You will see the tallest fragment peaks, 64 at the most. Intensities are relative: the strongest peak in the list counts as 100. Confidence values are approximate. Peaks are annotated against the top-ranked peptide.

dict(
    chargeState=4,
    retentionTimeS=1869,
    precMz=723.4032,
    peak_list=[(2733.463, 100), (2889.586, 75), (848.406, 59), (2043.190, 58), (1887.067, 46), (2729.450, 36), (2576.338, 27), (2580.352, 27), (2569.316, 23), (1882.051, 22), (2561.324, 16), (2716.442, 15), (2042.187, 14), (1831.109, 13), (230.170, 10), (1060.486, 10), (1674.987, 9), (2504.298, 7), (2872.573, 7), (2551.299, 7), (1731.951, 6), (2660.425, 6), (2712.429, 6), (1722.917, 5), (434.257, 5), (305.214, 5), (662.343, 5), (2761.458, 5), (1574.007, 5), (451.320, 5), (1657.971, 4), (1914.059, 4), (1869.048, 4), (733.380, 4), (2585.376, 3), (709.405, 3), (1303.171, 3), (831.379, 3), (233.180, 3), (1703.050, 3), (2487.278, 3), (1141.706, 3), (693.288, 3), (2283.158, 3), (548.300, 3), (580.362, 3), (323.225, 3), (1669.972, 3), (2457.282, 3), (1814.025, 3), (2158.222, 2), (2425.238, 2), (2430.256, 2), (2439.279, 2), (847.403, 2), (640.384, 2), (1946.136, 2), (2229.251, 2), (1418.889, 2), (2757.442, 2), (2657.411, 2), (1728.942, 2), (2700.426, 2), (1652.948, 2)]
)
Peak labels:
mz,ion
451.320,y1
580.362,y2
709.405,y3
1141.706,y4
1574.007,y5
1703.050,y6
1831.109,y7
1946.136,y8
2043.190,y9
2158.222,y10
2229.251,y11
434.257,b1
548.300,b2
662.343,b3
733.380,b4
848.406,b5
1060.486,b7
831.379,b5-NH3
305.214,cleaved tag
Candidates, best first: {"(+304.21)-ENNADPDQEK(+304.21)K(+304.21)EEK(+304.21)": 0.99}
PTMs: a TMTpro tag on the N-terminus, a TMTpro tag on K10, a TMTpro tag on K11 and a TMTpro tag on K14; Chemical formula: C99[13C]28H208N24[15N]8O42; Monoisotopic mass: 2889.5826 Da; Mass error: +0.4 ppm; Bond coverage: 13 of 13; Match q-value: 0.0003; Residues whose order the peaks leave open: none

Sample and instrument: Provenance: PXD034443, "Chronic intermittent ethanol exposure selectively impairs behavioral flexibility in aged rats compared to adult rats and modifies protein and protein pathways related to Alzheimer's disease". Species sampled: Rattus norvegicus. The sample: material: hippocampus; time: young adult (8 weeks old at start); tmt mix: ethanol gavage and water gavage rats; fraction: 18. Protein digestion was performed with trypsin. Mass spectrometer used: Q Exactive HF.